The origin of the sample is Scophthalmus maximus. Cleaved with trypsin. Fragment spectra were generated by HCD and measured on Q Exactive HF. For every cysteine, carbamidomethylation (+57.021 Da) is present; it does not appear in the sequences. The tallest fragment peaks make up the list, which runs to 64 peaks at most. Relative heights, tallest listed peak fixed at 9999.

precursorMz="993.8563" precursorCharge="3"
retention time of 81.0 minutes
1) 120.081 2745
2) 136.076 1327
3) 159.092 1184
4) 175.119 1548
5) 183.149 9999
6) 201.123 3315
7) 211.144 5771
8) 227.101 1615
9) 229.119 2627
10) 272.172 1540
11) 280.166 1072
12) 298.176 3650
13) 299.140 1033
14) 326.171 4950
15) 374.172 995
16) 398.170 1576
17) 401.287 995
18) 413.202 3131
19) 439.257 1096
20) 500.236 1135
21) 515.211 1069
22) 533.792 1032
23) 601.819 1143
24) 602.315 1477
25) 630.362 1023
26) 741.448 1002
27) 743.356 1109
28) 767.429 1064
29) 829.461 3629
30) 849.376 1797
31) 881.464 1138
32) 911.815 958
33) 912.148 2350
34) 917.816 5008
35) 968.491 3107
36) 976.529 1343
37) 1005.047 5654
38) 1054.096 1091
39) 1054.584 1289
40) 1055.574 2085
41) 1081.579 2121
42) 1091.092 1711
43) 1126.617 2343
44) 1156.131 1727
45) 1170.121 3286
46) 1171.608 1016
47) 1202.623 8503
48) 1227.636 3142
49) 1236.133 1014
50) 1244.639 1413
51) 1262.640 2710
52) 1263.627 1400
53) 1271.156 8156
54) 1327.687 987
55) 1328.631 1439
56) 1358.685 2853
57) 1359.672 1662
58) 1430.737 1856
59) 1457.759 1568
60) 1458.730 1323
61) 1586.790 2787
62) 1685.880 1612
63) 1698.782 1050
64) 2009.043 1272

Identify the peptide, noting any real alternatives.
1) DLPISN(+0.98)SAATPLLVEVNYLSNHNDIIR (confident)

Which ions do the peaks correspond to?
136.076 is immonium Y, 175.119 is y1, 183.149 is int LP-CO, 201.123 is a2, 211.144 is int LP, 229.119 is b2, 298.176 is a3, 326.171 is b3, 401.287 is y3, 413.202 is int PISN(+0.98), 439.257 is b4, 500.236 is int PISN(+0.98)S, 630.362 is y5, 767.429 is y6, 881.464 is y7, 917.816 is y25(3+), 968.491 is y8, 1005.047 is y17(2+), 1055.574 is y18(2+), 1081.579 is y9, 1091.092 is y19(2+), 1126.617 is y20(2+), 1170.121 is y21(2+), 1227.636 is y22(2+), 1244.639 is y10, 1262.640 is y23-NH3(2+), 1271.156 is y23(2+), 1327.687 is y24(2+), 1358.685 is y11, 1457.759 is y12, 1586.790 is y13, 1685.880 is y14